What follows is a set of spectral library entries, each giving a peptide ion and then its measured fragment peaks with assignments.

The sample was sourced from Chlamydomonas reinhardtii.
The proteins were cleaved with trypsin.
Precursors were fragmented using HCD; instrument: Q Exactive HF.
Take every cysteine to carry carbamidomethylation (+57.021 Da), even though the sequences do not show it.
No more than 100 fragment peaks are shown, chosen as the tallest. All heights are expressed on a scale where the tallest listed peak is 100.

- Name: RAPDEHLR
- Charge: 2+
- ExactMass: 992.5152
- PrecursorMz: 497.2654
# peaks
101.0714[5]
101.4335[3]
104.0532[3]
110.0717[43] Imm-H
112.0871[26] Imm-R-NH3
113.0711[10]
115.0868[20]
116.0709[11]
124.7549[3]
127.0870[3]
129.1024[19]
130.0861[4]
131.1181[12]
136.0754[8]
140.0818[10]
141.1021[14] internal-AP-CO
142.0974[13]
145.0492[3]
147.1127[10]
155.0815[4]
156.1127[4]
157.1082[29] y1-H2O
158.0927[27] y1-NH3
168.1135[5]
169.0972[8] internal-AP
169.1327[4]
175.1191[100] y1
175.1318[2]
178.2995[3]
183.1242[26]
199.1074[4]
200.1512[7] a2
209.1029[4]
211.1194[15] b2-NH3
214.1544[4]
224.4346[4]
225.1228[12]
227.1810[3]
228.1450[9] b2
228.1676[3]
237.1343[5]
242.1496[44]
249.0980[6] internal-EH-H2O
254.1504[6]
257.1611[44]
267.1075[9] internal-EH
271.1756[12] y2-NH3
288.2037[5] y2
339.6676[8]
341.2170[6]
345.1560[7] b6-NH3++
345.6496[4]
353.6663[22] b6++
364.7142[4]
367.2074[9]
368.1932[6]
368.2398[7]
374.1913[5]
382.2079[6]
383.1929[4]
383.6945[10] y6++
385.2204[14]
408.2345[5] y3-NH3
409.7119[9]
419.2112[8] y7++
423.1983[9] b4-NH3
425.2610[27] y3
440.2246[59] b4
455.2773[3]
467.2506[14]
480.2964[19]
481.2784[24]
488.2598[4] p-H2O++
488.6870[5]
488.7514[60] p-NH3++
536.2900[5] y4-H2O
537.2822[4] y4-NH3
541.2729[6] a5
552.2418[8] b5-NH3
554.3046[55] y4
569.2661[35] b5
609.3298[4]
669.3320[6] y5
706.3224[18] b6
750.3550[4]
766.3851[30] y6
767.3775[12]
774.3875[6]
791.4152[18] a7
818.4149[17]
819.4043[17] b7
832.3051[4]
836.4252[7]
837.4252[23] y7
934.4669[13]
END
Est. probability: 99%

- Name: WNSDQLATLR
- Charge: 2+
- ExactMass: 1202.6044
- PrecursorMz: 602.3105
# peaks
101.0714[15] Imm-Q
104.0532[2]
107.0844[2]
115.0872[3]
120.0811[12]
120.5473[3]
129.1024[11]
130.0654[16]
130.0864[5]
132.0799[14]
136.0759[12]
141.1020[14]
147.1017[36]
147.1124[5]
157.1340[6]
158.0927[6] y1-NH3
159.0815[3]
159.0917[100] Imm-W
169.0969[8]
170.0600[37]
173.1285[30]
175.1190[42] y1
183.0656[4]
187.0864[11]
199.1073[5]
199.1807[9]
201.0767[3]
201.1024[6]
201.1232[7]
209.0556[4]
214.0975[26]
215.1389[5]
224.1367[3]
226.0819[9]
227.1027[11]
227.1752[5]
229.1165[3]
233.1651[5]
239.0816[5]
243.1088[12]
243.1313[3]
246.1553[3]
266.6203[3]
271.1754[5] y2-NH3
284.0983[30] b2-NH3
284.1254[15]
285.1053[11]
288.2029[11] y2
301.1287[8] b2
331.1254[3] internal-SDQ
346.1827[3]
353.1229[5]
355.1979[3]
371.1310[5] b3-NH3
377.1774[4]
389.2496[11] y3
390.1651[5]
427.6881[3]
428.1372[3]
441.1432[6]
460.2871[25] y4
469.1406[4]
470.5547[3]
486.1613[4] b4-NH3
490.2591[5]
501.3029[13]
533.2421[4]
564.2813[3]
573.3683[18] y5
582.2982[4]
615.2132[3]
684.4033[7] y6-NH3
685.4067[7]
696.3516[16]
701.4307[22] y6
702.4310[30]
811.3737[11]
816.4497[9] y7
817.4520[11]
833.4371[14]
885.5030[4]
886.4863[5]
903.4907[18] y8
904.4927[37]
924.4631[6]
944.5098[3]
946.4520[4]
964.4780[13]
978.4836[5]
1000.4971[5] y9-NH3
1001.5071[7] a9
1017.5176[9] y9
1018.5357[33]
1019.5251[9]
1029.4937[3] b9
1039.4860[17]
1110.5153[10]
END
Est. probability: 99%

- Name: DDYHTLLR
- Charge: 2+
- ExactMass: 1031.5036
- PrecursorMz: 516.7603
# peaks
101.0714[5]
104.0533[4]
110.0716[70] Imm-H
112.0869[2] Imm-R-NH3
113.0602[3]
115.0872[3]
116.0709[2]
119.0494[2]
120.0810[12]
129.0548[4]
129.1023[9]
131.0703[7]
136.0650[2]
136.0757[100] Imm-Y
147.1017[34]
147.1127[5]
149.0813[7]
156.0765[3]
158.0927[6] y1-NH3
159.1131[2]
166.0609[3]
172.0728[3]
175.0869[4]
175.1190[36] y1
181.0975[3]
185.0558[11]
185.1649[32]
187.0950[2]
190.0831[3]
199.1802[2]
201.1235[2]
203.0661[8] a2
205.1072[3]
213.1594[14]
215.1393[4] internal-TL
217.0978[2]
223.1174[3]
228.1131[2]
231.0612[12] b2
232.1409[2]
235.1076[27]
239.1140[5] internal-HT
245.0963[2]
249.1600[5]
251.1031[4]
263.1033[3]
271.1761[6] y2-NH3
273.1339[6] internal-YH-CO
279.1438[2]
284.1034[4]
288.2033[7] y2
301.1303[16] internal-YH
301.1839[6]
311.1951[34] y5-H2O++
320.2004[43] y5++
321.1992[2]
333.0863[4]
353.1811[3]
376.1952[6]
384.2132[2]
392.7269[14] y6-H2O++
401.2871[17] y3
401.7318[12] y6++
438.1844[4]
450.2425[2] y7-H2O++
458.3098[3]
459.2453[3] y7++
464.2359[3]
484.3221[4] y4-H2O
485.1818[2]
485.3152[3]
491.2199[3]
492.2561[2]
496.1508[2]
498.7479[2]
501.3143[4]
502.3345[71] y4
503.1887[5] a4
507.7524[8] p-H2O++
512.3222[5]
531.1844[4] b4
545.2682[5]
602.3652[6]
610.2327[9]
614.2216[3] b5-H2O
621.3870[7] y5-H2O
622.2737[4]
622.3771[4]
632.2289[3] b5
635.3460[2]
639.3931[36] y5
672.3464[3]
709.2922[15]
732.3983[4]
733.4039[6]
758.3842[3]
773.2928[11]
791.3848[2]
802.4523[7] y6
822.3762[28]
END
Est. probability: 99%

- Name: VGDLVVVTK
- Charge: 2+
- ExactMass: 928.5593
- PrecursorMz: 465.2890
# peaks
100.1126[12]
110.0718[4]
112.0874[1]
120.0813[5]
129.1024[14] a2
130.0867[2] y1-NH3
136.0758[3]
143.1179[5]
147.1028[2]
147.1129[6] y1
149.0451[5]
150.0453[2]
151.0409[2]
157.0971[14] b2
157.1087[2]
167.0555[14]
168.0556[8]
169.0519[8]
171.1133[2]
171.1489[3]
173.1287[16]
175.1189[6]
183.1130[1]
183.1501[1]
185.1647[4]
197.1287[2]
199.1442[5]
200.1392[1]
201.1234[13]
213.1595[3]
217.0819[2]
217.1330[1]
223.0630[6]
223.1073[4]
225.0418[2]
225.0621[3]
227.0401[4]
228.1341[2]
229.1185[3]
230.1502[4] y2-H2O
245.0774[2]
248.1605[13] y2
255.1465[2]
263.1391[3]
272.1241[14] b3
272.1615[3]
286.1392[8] internal-GDL
288.2029[1]
300.1929[2] internal-VVT
312.1664[2]
312.2284[2] internal-LVV
321.6746[1]
328.1866[6] internal-DLV
330.1954[1]
339.2011[1]
342.0173[1]
343.0166[3]
344.0191[5]
345.0158[2]
345.9963[2]
347.2292[11] y3
357.2129[4] a4
359.0293[5]
360.0287[27]
360.9789[1]
361.0263[57]
362.0267[100]
363.0244[33]
367.1916[1]
385.2085[10] b4
393.1765[2]
399.2569[2] internal-VVVT
427.2565[6] internal-DLVV
430.0883[4]
431.0869[4]
432.0877[33]
435.2089[2]
444.2930[2]
446.2971[11] y4
448.1168[3]
450.0975[2]
456.2791[2] p-H2O++
456.7728[3] p-NH3++
473.2822[2]
484.2775[7] b5
522.3146[2]
526.3164[1]
538.3254[1]
545.3678[8] y5
559.3170[8]
572.3494[3]
604.3223[4]
658.3706[5]
659.3925[2]
729.4225[6]
761.3956[2]
773.4769[7] y7
774.4598[2]
801.4626[4]
830.4976[17] y8
END
Est. probability: 99%

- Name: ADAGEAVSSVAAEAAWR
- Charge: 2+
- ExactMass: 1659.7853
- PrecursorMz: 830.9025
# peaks
101.0714[6] internal-AG-CO
102.0558[5] Imm-E
104.0532[16]
110.0717[15]
116.3914[5]
120.0810[16]
129.0661[8] internal-AG
129.1023[17]
130.0864[10]
131.0705[12]
136.0757[31]
141.0654[5]
143.0814[5] internal-AA
143.1182[9] internal-AV-CO
147.1014[29]
147.1128[13]
149.0807[9]
150.0589[5]
158.0921[6] y1-NH3
159.0769[5] a2
159.0917[12] Imm-W
169.0976[5] internal-VS-H2O
171.1134[14] internal-AV
175.1192[28] y1
185.1284[6]
187.0716[18] b2
187.1081[6] internal-VS
187.1442[8]
197.1282[5]
201.0873[10] internal-EA
219.1129[8]
226.1178[5]
242.1497[7] internal-VAA
244.0926[7] internal-DAG
249.1595[13]
258.1083[50] b3
262.1396[7]
263.1422[18]
267.1162[23]
276.1703[7]
277.1559[6]
284.1242[5]
295.1120[20]
297.1195[5] b4-H2O
315.1302[9] b4
315.1671[5]
327.1299[5]
329.1467[22] internal-AGEA
329.1817[5] internal-SVAA
346.1755[6]
355.0699[6]
355.1237[5]
357.1774[6] internal-GEAV
361.1971[7] y2
364.1868[5]
366.1484[5]
373.1345[6] internal-DAGE
389.1303[7]
389.2505[4]
399.1516[5]
408.1508[5]
426.1575[11] b5-H2O
432.2406[5] y3
444.1718[15] b5
470.1885[6]
497.1967[6] b6-H2O
498.2173[5]
503.2741[19] y4
515.2056[14] b6
535.7554[5]
614.2788[6] b7
627.8119[4]
628.3085[8]
632.3137[9] y5
692.3537[7]
703.3510[18] y6
774.3912[41] y7
775.3843[9]
805.9039[5]
814.4142[5]
834.4455[27]
873.4539[16] y8
885.4379[7]
886.4411[7]
960.4932[32] y9
963.5062[6]
964.4816[5]
985.5172[6]
1029.5059[5] y10-H2O
1034.5142[7]
1047.5223[100] y10
1072.6002[10]
1113.4814[5]
1114.4811[8]
1146.5892[34] y11
1148.5735[7]
1200.6517[9]
1217.6263[30] y12
1346.6545[5] y13
1514.6366[5]
END
Est. probability: 99%